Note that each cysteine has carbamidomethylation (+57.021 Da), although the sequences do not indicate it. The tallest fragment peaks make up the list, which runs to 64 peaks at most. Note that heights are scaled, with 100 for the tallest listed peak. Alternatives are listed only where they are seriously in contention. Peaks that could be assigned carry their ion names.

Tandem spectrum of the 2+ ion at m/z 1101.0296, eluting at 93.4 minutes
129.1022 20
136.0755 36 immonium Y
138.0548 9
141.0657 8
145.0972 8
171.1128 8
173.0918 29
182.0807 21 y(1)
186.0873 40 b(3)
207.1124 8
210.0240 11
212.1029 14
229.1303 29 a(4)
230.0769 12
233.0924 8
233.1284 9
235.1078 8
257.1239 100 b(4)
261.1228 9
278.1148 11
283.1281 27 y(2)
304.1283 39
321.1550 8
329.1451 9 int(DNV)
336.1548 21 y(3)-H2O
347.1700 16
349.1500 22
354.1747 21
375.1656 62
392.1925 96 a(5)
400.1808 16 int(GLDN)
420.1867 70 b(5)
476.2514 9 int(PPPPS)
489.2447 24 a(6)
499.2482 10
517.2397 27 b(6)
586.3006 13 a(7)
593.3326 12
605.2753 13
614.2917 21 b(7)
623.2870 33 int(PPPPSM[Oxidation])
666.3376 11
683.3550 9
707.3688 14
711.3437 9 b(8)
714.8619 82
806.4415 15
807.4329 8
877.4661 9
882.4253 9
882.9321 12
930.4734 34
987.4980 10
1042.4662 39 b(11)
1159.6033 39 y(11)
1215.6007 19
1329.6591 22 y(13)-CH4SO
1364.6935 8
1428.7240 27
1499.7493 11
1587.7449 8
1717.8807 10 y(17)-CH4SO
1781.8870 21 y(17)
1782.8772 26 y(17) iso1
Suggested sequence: GGAAYPPPPSM[Oxidation]PPIGLDNVATY
How sure: probable
Chemical formula: C100H149N23O31S | Error: -2.9 ppm | Explained intensity: 53% | Bonds covered: 9 of 21 | Source protein: Annexin A11 (ANXA11, P50995) | Species: Homo sapiens | Order not shown by the fragments: G1-A3, P9-M11, P12-A20

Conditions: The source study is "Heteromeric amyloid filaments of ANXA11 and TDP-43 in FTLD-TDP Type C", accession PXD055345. The sample was sourced from Homo sapiens. enzyme=chymotrypsin. Acquired on Q Exactive Plus with HCD.